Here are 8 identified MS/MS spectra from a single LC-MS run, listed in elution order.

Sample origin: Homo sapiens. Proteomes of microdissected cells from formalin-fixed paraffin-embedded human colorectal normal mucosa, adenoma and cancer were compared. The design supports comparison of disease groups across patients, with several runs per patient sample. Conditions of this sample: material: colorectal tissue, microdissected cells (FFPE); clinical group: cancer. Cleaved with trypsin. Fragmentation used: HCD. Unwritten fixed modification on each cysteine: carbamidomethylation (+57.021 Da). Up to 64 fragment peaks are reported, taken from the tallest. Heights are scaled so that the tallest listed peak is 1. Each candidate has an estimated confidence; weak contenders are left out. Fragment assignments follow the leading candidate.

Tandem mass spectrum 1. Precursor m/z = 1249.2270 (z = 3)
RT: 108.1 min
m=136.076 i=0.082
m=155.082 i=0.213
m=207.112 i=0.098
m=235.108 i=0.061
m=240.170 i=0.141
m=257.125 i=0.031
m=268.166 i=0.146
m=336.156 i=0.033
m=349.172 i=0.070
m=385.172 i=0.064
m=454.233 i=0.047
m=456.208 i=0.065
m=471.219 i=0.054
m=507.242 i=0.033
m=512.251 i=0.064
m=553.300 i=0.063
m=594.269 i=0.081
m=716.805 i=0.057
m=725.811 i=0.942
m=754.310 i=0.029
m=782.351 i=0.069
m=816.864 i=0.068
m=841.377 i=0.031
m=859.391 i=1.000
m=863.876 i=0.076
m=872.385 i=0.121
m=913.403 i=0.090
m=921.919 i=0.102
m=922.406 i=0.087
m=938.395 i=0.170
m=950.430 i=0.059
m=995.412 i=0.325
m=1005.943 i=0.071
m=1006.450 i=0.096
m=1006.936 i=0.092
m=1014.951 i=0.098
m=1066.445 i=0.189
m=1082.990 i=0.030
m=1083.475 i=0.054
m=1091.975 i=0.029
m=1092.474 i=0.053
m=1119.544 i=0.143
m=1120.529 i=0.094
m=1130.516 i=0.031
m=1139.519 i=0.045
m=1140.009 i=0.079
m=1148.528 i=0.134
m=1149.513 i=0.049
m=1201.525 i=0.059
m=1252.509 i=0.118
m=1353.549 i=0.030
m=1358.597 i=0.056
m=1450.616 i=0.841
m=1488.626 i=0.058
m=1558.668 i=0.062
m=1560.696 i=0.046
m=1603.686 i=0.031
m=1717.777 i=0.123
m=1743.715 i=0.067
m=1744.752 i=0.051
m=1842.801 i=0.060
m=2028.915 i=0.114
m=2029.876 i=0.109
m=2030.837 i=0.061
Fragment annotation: y3 at 349.172, y5 at 507.242, y6 at 594.269, y7 at 754.310, y9 at 938.395, y10 at 995.412, y11 at 1066.445, y13 at 1252.509, y14 at 1353.549, y15 at 1450.616, y15++ at 725.811, y16++ at 782.351, y18 at 1717.777, y18++ at 859.391, b2 at 235.108, b3 at 336.156, b13 at 1358.597, b15 at 1558.668, b17++ at 872.385, b18 at 1842.801, b18++ at 921.919, b19++ at 950.430, b20 at 2028.915, b20++ at 1014.951, b22++ at 1091.975, b23++ at 1148.528, y15-H2O++ at 716.805, b17-NH3++ at 863.876, b18-NH3++ at 913.403, b20-H2O++ at 1005.943, b20-NH3++ at 1006.450, b22-H2O++ at 1082.990, b22-NH3++ at 1083.475, b23-H2O++ at 1139.519, b23-NH3++ at 1140.009, a2 at 207.112, int(PG) at 155.082, int(AGQ) at 257.125, int(PGI) at 268.166, int(PTGE) at 385.172, int(PTGEA) at 456.208, imm Y at 136.076, b22++ M+1 at 1092.474
Ranked matches:
1. AYTGFSSNSERGTEAGQVGEPGIPTGEAGPSCSSASDK (very strong, 99%)

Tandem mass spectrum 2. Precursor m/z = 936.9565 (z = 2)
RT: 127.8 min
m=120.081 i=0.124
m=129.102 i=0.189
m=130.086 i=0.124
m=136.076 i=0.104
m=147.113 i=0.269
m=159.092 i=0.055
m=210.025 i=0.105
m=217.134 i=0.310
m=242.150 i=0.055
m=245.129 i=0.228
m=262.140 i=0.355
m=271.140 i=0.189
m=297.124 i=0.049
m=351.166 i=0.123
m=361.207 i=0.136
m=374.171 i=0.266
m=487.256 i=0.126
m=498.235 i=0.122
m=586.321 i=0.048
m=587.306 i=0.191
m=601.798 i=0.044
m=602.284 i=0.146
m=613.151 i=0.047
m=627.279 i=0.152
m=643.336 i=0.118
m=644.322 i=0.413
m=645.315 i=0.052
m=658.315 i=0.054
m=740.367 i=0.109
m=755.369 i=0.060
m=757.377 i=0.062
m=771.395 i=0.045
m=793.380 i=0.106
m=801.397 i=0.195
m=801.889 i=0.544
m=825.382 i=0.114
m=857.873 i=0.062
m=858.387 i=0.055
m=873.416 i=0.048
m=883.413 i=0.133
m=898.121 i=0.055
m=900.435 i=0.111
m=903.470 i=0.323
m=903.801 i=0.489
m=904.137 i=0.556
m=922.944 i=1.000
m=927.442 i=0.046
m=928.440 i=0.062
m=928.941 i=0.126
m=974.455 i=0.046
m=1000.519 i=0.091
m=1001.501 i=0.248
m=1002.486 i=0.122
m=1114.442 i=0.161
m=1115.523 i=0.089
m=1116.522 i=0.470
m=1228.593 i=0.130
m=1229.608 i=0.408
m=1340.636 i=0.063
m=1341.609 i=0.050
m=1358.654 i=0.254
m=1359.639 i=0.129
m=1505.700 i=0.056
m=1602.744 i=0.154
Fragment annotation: y1 at 147.113, y2 at 262.140, y3 at 361.207, y5 at 587.306, y6 at 644.322, y8 at 900.435, y9 at 1001.501, y10 at 1116.522, y11 at 1229.608, y12 at 1358.654, y13 at 1505.700, y14 at 1602.744, y14++ at 801.889, b3 at 271.140, b7 at 757.377, y1-NH3 at 130.086, y7-NH3 at 755.369, y8-NH3 at 883.413, y12-H2O at 1340.636, y12-NH3 at 1341.609, y14-NH3++ at 793.380, b4-NH3 at 351.166, b5-NH3 at 498.235, b6-NH3 at 627.279, b7-NH3 at 740.367, a2 at 129.102, p-NH3++ at 928.440, int(PF-CO) at 217.134, int(PF) at 245.129, int(PFE) at 374.171, int(PFEL) at 487.256, int(PFELD) at 602.284, imm F at 120.081, p-NH3++ M+1 at 928.941
Ranked matches:
1. VGNPFELDTQQGPQ[Deamidated]VDK (strong, 95%)

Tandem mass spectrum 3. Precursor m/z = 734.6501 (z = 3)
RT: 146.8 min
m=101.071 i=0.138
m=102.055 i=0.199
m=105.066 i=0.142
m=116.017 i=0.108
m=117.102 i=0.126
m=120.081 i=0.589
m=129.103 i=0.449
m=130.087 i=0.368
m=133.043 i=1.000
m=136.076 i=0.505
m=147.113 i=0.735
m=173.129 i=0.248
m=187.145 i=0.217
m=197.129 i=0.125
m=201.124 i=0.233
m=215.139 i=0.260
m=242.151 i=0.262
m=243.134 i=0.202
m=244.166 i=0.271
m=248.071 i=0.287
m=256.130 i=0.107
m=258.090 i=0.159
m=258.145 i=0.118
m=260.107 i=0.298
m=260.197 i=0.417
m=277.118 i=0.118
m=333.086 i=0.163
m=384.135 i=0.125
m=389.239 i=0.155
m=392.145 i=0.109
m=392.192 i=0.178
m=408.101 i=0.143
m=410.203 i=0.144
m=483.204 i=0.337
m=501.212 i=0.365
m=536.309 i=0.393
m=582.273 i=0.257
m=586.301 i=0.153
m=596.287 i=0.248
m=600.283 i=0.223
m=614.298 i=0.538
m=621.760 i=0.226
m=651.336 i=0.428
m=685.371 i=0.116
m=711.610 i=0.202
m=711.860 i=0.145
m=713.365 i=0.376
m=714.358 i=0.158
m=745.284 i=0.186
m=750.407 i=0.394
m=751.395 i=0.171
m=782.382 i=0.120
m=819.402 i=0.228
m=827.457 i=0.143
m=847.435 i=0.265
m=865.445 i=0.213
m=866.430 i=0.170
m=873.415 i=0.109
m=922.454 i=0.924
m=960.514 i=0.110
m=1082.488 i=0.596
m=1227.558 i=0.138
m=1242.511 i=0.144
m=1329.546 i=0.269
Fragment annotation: y1 at 147.113, y2 at 260.197, y3 at 389.239, y4 at 536.309, y5 at 651.336, y6 at 750.407, y8 at 922.454, y9 at 1082.488, y10 at 1242.511, y10++ at 621.760, y11 at 1329.546, b2 at 201.124, b3 at 258.145, b6 at 614.298, b7 at 713.365, y1-H2O at 129.103, y1-NH3 at 130.087, b6-H2O at 596.287, a2 at 173.129, a6 at 586.301, a7 at 685.371, int(EI-CO) at 215.139, int(EI) at 243.134, int(CS) at 248.071, int(PC) at 258.090, int(CV) at 260.107, int(FE) at 277.118, int(CGD) at 333.086, int(DFE) at 392.145, int(CSC) at 408.101, imm E at 102.055, imm F at 120.081, imm C(cam) at 133.043
Ranked matches:
1. ISGPCVVCSCCGDVDFEIK (very strong, 99%)

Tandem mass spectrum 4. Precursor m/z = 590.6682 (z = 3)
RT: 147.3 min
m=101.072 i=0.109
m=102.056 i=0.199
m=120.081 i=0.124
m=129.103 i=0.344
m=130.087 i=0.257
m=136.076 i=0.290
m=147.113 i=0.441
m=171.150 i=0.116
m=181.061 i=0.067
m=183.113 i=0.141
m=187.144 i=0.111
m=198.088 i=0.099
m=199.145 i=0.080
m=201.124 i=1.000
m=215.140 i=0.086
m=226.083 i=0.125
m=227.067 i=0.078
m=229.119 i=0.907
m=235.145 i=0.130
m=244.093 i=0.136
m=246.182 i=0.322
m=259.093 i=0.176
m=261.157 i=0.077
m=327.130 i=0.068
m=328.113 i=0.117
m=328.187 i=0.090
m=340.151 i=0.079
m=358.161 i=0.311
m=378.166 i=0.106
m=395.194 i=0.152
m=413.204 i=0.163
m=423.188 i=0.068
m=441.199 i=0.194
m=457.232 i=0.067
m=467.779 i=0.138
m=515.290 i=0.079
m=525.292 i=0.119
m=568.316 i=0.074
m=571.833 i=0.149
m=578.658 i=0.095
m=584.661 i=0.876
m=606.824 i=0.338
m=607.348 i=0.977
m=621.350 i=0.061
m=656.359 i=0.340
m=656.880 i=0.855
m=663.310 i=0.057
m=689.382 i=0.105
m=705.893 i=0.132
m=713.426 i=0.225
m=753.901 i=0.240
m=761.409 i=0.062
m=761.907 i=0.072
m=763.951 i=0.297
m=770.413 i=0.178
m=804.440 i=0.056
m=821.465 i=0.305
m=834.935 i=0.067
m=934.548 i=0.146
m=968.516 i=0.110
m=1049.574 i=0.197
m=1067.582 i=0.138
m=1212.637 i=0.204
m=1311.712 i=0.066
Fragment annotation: y1 at 147.113, y2 at 246.182, y8++ at 515.290, y9++ at 571.833, y10++ at 607.348, y11++ at 656.880, y12++ at 713.426, y13++ at 763.951, y14++ at 821.465, b2 at 244.093, y1-H2O at 129.103, y1-NH3 at 130.087, b2-H2O at 226.083, b2-NH3 at 227.067, b3-H2O at 327.130, b3-NH3 at 328.113, b4-NH3 at 441.199, b10-H2O++ at 568.316, b12-H2O++ at 689.382, b13-H2O++ at 753.901, a1 at 101.072, p-H2O+++ at 584.661, int(TL-CO) at 187.144, int(TL) at 215.140, int(EE) at 259.093, imm E at 102.056
Ranked matches:
1. QDTLVALRQQLEEVK (very strong, 99%)
Probable co-eluting peptide: VEEVVYDLSIRGFNK (3+, m/z 589.98): b2 at 229.119, y2 at 261.157, b3 at 358.161, b4 at 457.232, y5 at 621.350, y8 at 934.548, y9 at 1049.574, y10 at 1212.637, y11 at 1311.712

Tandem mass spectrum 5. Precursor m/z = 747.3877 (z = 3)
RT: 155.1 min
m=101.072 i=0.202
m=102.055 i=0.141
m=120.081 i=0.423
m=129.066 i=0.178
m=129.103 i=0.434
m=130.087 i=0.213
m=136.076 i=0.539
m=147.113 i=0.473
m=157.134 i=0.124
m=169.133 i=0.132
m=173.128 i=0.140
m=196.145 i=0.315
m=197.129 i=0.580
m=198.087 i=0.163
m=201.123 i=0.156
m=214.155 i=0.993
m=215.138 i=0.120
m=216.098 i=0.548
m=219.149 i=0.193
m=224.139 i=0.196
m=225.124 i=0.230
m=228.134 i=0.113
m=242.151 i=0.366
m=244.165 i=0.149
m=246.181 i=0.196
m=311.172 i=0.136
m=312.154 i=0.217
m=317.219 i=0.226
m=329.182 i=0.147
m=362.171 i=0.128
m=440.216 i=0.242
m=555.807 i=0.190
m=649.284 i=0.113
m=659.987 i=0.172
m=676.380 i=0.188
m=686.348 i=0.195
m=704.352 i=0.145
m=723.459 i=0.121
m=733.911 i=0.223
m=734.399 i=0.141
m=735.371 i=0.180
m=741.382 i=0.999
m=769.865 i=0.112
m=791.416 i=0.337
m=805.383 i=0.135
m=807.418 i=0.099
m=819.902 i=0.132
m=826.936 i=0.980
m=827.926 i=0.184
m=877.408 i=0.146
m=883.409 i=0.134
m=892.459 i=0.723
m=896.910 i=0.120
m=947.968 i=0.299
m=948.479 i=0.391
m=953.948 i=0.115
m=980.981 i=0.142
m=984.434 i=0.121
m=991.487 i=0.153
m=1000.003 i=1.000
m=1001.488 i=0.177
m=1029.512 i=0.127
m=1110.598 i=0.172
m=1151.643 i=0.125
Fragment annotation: y1 at 147.113, y2 at 246.181, y3 at 317.219, y6 at 723.459, y10 at 1151.643, y12++ at 676.380, y13++ at 733.911, y14++ at 791.416, y15++ at 826.936, y16++ at 892.459, y18++ at 1000.003, b2 at 242.151, b3 at 329.182, y1-H2O at 129.103, y1-NH3 at 130.087, y17-NH3++ at 947.968, y18-NH3++ at 991.487, b2-H2O at 224.139, b2-NH3 at 225.124, b3-H2O at 311.172, b3-NH3 at 312.154, b4-NH3 at 440.216, b16-H2O++ at 896.910, b17-NH3++ at 953.948, a1 at 101.072, a2 at 214.155, p-H2O+++ at 741.382, int(IS-CO) at 173.128, int(SQ-H2O) at 198.087, int(IS) at 201.123, int(SQ) at 216.098, imm E at 102.055
Ranked matches:
1. QISQMADDTVAELDRHLAVK (very strong, 99%)

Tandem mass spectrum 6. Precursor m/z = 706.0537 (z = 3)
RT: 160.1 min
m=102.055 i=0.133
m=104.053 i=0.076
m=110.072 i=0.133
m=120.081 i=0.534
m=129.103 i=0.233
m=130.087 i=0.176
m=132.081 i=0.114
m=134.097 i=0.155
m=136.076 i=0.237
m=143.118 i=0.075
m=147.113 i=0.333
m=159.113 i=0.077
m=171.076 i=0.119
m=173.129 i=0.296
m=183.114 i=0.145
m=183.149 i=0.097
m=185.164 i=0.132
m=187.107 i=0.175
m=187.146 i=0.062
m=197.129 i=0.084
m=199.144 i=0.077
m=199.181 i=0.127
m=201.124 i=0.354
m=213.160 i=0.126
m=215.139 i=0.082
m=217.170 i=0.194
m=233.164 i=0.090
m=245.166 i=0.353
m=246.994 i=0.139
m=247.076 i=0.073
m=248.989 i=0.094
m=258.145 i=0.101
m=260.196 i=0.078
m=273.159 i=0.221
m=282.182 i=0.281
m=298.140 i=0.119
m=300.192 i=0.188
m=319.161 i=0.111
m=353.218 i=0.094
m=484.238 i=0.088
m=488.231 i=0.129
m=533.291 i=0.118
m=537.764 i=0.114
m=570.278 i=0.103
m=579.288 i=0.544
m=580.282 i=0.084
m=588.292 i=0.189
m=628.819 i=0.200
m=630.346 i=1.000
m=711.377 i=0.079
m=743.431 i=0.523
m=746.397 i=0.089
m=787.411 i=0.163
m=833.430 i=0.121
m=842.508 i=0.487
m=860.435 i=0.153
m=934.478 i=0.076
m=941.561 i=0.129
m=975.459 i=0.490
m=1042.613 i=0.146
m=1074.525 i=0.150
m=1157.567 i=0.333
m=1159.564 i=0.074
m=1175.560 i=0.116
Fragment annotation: y1 at 147.113, y5 at 533.291, y6 at 630.346, y7 at 743.431, y8 at 842.508, y9 at 941.561, y10 at 1042.613, b8 at 860.435, b9 at 975.459, b9++ at 488.231, b10 at 1074.525, b10++ at 537.764, b11 at 1175.560, b11++ at 588.292, y1-H2O at 129.103, y1-NH3 at 130.087, y2-H2O at 258.145, b7-H2O at 711.377, b11-H2O at 1157.567, b11-H2O++ at 579.288, b12-H2O++ at 628.819, a1 at 102.055, int(VT-CO) at 173.129, int(VT-H2O) at 183.114, int(VL-CO) at 185.164, int(VV) at 199.144, int(VT) at 201.124, int(VL) at 213.160, int(MD) at 247.076, int(VTV-H2O) at 282.182, int(VTV) at 300.192, int(PSGLE) at 484.238, imm M at 104.053
Ranked matches:
1. EALRASTMDVTVVLPSGLEK (strong, 90%)

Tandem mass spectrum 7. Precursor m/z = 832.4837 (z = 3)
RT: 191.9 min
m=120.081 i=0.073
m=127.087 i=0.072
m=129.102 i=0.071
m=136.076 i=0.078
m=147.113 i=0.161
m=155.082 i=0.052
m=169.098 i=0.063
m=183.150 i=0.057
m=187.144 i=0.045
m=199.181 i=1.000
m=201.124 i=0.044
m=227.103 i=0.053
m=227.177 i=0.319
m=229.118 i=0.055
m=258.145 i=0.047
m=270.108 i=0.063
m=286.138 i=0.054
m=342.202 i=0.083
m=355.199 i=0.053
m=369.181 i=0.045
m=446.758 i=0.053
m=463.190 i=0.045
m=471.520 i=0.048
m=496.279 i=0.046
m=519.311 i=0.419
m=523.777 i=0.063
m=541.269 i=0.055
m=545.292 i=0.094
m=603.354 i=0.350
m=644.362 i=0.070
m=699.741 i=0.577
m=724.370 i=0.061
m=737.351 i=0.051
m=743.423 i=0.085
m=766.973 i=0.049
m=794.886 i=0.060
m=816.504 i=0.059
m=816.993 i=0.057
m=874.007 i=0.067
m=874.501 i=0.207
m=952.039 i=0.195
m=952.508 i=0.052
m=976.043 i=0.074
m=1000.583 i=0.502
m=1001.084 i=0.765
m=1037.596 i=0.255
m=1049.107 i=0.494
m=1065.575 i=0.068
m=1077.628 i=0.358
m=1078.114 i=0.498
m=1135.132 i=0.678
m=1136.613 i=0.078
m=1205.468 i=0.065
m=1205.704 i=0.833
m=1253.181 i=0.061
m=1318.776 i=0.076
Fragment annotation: y1 at 147.113, y9 at 1037.596, y9++ at 519.311, y11 at 1205.704, y11++ at 603.354, y12 at 1318.776, y14++ at 766.973, y15++ at 816.504, y16++ at 874.007, y18++ at 952.039, y19++ at 1000.583, y20++ at 1049.107, y21++ at 1077.628, y22++ at 1135.132, b2 at 227.177, b3 at 342.202, b5 at 496.279, y1-H2O at 129.102, y2-H2O at 258.145, a2 at 199.181, int(GP-CO) at 127.087, int(GP) at 155.082, int(PA) at 169.098, int(VT) at 201.124, int(LD) at 229.118, int(DGP) at 270.108, int(LDG) at 286.138, y19++ M+1 at 1001.084
Ranked matches:
1. LLDGPPGVDVTLLPAPPARLQVEK (very strong, 99%)

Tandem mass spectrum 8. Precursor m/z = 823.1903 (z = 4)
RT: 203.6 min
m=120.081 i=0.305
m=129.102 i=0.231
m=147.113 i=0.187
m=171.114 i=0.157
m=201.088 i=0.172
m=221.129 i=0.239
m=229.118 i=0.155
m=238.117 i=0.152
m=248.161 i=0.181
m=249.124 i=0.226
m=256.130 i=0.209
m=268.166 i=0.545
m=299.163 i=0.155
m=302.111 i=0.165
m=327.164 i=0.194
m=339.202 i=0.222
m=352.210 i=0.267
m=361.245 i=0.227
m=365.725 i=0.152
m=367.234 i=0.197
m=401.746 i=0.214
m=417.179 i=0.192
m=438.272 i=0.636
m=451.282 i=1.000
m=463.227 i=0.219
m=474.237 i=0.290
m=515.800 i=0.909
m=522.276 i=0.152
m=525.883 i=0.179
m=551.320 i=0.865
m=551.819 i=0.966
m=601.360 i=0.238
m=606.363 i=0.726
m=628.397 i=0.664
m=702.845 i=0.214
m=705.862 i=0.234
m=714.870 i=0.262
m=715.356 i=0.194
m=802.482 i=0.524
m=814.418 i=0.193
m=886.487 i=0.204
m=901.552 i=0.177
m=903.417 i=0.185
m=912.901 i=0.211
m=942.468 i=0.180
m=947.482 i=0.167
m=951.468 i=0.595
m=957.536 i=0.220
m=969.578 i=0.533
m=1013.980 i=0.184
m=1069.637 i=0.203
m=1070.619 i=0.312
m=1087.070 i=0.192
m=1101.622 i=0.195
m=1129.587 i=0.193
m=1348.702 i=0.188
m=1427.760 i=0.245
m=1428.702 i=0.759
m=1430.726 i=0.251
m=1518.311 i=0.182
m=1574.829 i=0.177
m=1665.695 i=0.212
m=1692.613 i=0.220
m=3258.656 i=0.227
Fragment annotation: y1 at 147.113, y2 at 248.161, y3 at 361.245, y6 at 628.397, y8 at 886.487, y9 at 957.536, y14++ at 714.870, y19++ at 951.468, b3 at 268.166, b4 at 367.234, b5 at 438.272, b7 at 606.363, b9 at 802.482, b10 at 901.552, b12 at 1101.622, y1-H2O at 129.102, y14-H2O++ at 705.862, y19-H2O++ at 942.468, int(PSA-H2O) at 238.117, int(PSA) at 256.130, int(PSAA) at 327.164, int(VAPA) at 339.202, int(PSAAF) at 474.237, imm F at 120.081
Ranked matches:
1. PAVVAPAPVVEAVSTPSAAFPSDATAEQ[Deamidated]GPILTK (strong, 90%)